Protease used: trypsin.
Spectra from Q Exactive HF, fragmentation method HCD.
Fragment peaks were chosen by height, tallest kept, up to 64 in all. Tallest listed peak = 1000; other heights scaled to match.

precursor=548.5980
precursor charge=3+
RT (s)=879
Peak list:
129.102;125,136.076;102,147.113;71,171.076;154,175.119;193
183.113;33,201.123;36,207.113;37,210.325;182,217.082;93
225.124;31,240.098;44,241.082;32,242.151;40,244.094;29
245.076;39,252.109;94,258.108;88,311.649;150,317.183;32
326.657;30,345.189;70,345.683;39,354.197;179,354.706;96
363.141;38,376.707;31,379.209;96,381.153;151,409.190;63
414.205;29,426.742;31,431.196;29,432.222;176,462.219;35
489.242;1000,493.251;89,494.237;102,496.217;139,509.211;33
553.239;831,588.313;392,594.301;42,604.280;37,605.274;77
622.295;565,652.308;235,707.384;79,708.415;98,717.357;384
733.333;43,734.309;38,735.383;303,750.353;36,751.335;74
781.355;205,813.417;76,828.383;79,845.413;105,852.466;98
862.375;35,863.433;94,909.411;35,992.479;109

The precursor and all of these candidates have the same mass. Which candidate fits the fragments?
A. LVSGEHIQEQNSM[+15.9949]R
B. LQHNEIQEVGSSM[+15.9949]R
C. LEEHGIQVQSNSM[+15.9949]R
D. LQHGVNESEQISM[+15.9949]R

Final answer: B, LQHNEIQEVGSSM[+15.9949]R. In terms of matched b and y ions, the counts are 2 for A, 17 for B, 2 for C and 4 for D.

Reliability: 0.99
Labelled peaks: 175.119 y1, 409.190 y3, 496.217 y4, 553.239 y5, 652.308 y6, 326.657 y6(2+), 781.355 y7, 909.411 y8, 242.151 b2, 379.209 b3, 493.251 b4, 622.295 b5, 311.649 b5(2+), 735.383 b6, 863.433 b7, 432.222 b7(2+), 992.479 b8, 345.189 y3-CH4SO, 240.098 y4-NH3(2+), 489.242 y5-CH4SO, 588.313 y6-CH4SO, 717.357 y7-CH4SO, 845.413 y8-CH4SO, 225.124 b2-NH3, 604.280 b5-H2O, 605.274 b5-NH3, 594.301 a5, 707.384 a6, 244.094 internal NE, 252.109 internal HN, 258.108 internal QE, 363.141 internal HNE-H2O, 381.153 internal HNE, 494.237 internal HNEI, 509.211 internal QHNE